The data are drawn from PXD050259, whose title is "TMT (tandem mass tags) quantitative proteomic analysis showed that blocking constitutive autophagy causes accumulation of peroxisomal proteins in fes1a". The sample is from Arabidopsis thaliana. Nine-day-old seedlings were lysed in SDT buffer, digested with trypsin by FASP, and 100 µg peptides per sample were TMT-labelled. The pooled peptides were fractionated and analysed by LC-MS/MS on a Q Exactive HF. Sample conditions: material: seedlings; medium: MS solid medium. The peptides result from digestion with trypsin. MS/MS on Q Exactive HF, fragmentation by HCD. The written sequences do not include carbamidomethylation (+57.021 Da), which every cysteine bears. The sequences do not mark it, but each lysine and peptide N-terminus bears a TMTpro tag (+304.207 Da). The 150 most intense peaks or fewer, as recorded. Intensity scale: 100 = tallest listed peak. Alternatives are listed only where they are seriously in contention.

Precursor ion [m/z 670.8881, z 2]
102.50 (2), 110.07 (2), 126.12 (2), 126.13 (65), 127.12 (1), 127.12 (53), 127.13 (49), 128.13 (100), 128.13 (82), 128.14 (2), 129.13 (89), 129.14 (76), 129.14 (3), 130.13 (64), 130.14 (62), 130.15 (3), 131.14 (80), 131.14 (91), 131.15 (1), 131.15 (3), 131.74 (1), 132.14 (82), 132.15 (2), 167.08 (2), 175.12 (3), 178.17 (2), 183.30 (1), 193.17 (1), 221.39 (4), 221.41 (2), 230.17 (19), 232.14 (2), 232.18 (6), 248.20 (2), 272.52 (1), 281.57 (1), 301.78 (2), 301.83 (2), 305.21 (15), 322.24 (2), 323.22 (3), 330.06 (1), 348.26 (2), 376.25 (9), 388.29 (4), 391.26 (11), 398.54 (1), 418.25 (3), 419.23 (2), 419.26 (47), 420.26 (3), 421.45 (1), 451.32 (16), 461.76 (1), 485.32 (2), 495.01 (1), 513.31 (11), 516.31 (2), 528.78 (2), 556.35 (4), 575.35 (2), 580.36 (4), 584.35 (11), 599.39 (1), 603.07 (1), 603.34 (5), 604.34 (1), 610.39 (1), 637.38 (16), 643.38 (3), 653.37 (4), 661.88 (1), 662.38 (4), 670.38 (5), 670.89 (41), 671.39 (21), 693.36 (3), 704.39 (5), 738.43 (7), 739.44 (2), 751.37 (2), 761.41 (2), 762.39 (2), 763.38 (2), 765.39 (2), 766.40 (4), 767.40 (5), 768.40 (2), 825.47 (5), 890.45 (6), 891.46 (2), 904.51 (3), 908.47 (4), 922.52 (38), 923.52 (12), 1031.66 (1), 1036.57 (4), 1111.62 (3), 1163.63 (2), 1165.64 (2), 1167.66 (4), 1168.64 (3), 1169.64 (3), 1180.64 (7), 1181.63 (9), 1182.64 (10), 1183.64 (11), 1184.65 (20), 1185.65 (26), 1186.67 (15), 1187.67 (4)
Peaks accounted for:
451.32 y1 +K
580.36 y2 +E
637.38 y3 +G
738.43 y4 +T
825.47 y5 +S
922.52 y6 +P
461.76 y6++
419.26 b1 +N
516.31 b2 +P
603.34 b3 +S
704.39 b4 +T
761.41 b5 +G
890.45 b6 +E
904.51 y6-H2O
391.26 a1
575.35 a3
661.88 precursor-H2O++
662.38 precursor-NH3++
670.89 precursor++
305.21 intact tag
126.12 reporter
126.13 reporter
127.12 reporter
127.12 reporter
127.13 reporter
128.13 reporter
128.13 reporter
128.14 reporter
129.13 reporter
129.14 reporter
129.14 reporter
130.13 reporter
130.14 reporter
130.15 reporter
131.14 reporter
131.14 reporter
131.15 reporter
131.15 reporter
132.14 reporter
132.15 reporter
420.26 b1 13C
604.34 b3 13C
671.39 precursor++ 13C
739.44 y4 13C
891.46 b6 13C
923.52 y6 13C
Candidate: NPSTGEK [near certain]
Molecular formula: C45[13C]14H99N11[15N]4O19 | Error: +1.8 ppm | Share of listed intensity explained: 81% | Backbone bonds with an ion: 6 of 6 | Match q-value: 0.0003 | Neutral mass: 1339.762 Da | Residues the ladder does not order: none